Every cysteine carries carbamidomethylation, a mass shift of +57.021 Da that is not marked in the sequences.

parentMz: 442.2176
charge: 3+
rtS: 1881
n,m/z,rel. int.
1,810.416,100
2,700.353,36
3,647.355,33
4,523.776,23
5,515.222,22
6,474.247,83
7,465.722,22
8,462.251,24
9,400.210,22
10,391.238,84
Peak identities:
y(3): 391.238
y(6): 647.355
y(7): 810.416
y(8)++: 474.247
y(9)++: 523.776
b(4): 515.222
y(8)-NH3++: 465.722
First choice: DYVHYANAPFK [99%]
Mods: none | Formula: C63H85N15O17 | Error: +4.7 ppm | Share of listed intensity explained: 82% | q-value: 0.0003 | Protein: Probable methyltransferase PMT14 (At4g18030, Q94EJ6) | Protein positions: 147-157 | Precursor neutral mass: 1323.631 Da

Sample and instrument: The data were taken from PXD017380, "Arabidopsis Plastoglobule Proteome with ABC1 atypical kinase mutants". Source species: Arabidopsis thaliana. Sample conditions: strain: Col-0; time: 2.5 weeks growth; medium: soil, 16 hour photoperiod. Protein digestion was performed with trypsin. Measurements were performed with Q Exactive as the instrument.